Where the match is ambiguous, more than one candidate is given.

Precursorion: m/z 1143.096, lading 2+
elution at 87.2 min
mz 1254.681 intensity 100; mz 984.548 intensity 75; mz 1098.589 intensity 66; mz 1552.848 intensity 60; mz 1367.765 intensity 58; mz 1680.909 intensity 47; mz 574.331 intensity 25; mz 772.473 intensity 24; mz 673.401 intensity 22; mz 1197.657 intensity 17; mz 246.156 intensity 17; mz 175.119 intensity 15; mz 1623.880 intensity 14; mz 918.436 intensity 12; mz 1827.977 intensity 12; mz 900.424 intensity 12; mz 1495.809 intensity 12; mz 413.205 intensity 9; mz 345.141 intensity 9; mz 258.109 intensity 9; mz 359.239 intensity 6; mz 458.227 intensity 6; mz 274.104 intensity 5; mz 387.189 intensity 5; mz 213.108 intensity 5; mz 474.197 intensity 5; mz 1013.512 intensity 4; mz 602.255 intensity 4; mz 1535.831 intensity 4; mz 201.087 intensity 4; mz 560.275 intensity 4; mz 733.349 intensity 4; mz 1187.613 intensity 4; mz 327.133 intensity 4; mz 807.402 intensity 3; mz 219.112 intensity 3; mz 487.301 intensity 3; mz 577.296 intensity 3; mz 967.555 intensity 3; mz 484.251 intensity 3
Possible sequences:
#1 LSGEAFGAGQLGVNPDVVSQIAR (99%)
Mods: none
Calculated monoisotopic mass: 2284.1812 Da
Intensity explained: 94%
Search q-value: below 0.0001
Precursor neutral mass: 2284.177 Da
Fragment assignments:
175.119	y1 +R
246.156	y2 +A
359.239	y3 +I
487.301	y4 +Q
574.331	y5 +S
673.401	y6 +V
772.473	y7 +V
984.548	y9 +PD
1098.589	y10 +N
1197.657	y11 +V
1254.681	y12 +G
1367.765	y13 +L
1495.809	y14 +Q
1552.848	y15 +G
1623.880	y16 +A
1680.909	y17 +G
1827.977	y18 +F
387.189	b4
458.227	b5 +A
733.349	b8 +FGA
918.436	b10 +GQ
1187.613	b13 +LGV
1535.831	y15-NH3
900.424	b10-H2O
1013.512	b11-H2O
201.087	internal EA
219.112	internal AF
258.109	internal GEA
274.104	internal SGE
345.141	internal SGEA

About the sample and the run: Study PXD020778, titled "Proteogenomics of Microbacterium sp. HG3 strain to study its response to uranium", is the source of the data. Material from Microbacterium sp. was analysed. Experimental condition: strain: HG3. The digesting enzyme was trypsin. Source instrument: Q Exactive HF.